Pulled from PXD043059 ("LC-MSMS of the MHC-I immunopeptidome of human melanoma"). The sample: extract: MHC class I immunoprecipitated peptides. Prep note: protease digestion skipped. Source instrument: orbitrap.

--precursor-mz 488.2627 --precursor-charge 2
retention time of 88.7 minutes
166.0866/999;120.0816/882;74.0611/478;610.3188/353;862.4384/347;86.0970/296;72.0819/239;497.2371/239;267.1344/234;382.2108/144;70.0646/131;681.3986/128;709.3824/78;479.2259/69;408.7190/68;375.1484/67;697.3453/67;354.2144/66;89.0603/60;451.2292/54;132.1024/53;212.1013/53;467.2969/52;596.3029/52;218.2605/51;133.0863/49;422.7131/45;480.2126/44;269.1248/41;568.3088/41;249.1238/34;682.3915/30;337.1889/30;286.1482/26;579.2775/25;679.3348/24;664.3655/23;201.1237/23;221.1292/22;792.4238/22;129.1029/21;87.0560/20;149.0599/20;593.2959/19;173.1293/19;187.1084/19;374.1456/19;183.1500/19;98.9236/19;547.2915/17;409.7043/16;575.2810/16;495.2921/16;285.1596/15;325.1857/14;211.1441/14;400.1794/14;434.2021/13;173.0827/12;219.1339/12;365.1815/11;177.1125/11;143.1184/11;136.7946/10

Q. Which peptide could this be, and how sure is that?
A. LPNGLDVTF, confident, 99%

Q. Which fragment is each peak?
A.
- y(1), 166.0866
- y(2), 267.1344
- y(8), 862.4384
- b(2), 211.1441
- b(3), 325.1857
- b(4), 382.2108
- b(5), 495.2921
- b(6), 610.3188
- b(7), 709.3824
- y(2)-18, 249.1238
- b(4)-17, 365.1815
- b(6)-17, 593.2959
- b(8)-18, 792.4238
- a(2), 183.1500
- a(4), 354.2144
- a(5), 467.2969
- int. VT-28, 173.1293
- int. VT, 201.1237
- int. PN, 212.1013
- int. PNG, 269.1248
- int. NGLD, 400.1794
- int. PNGLD, 497.2371
- int. PNGLDV, 596.3029
- immonium P, 70.0646
- immonium V, 72.0819
- immonium T, 74.0611
- immonium L/I, 86.0970
- immonium N, 87.0560
- immonium F, 120.0816

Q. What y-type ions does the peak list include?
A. y1, y2 and y8.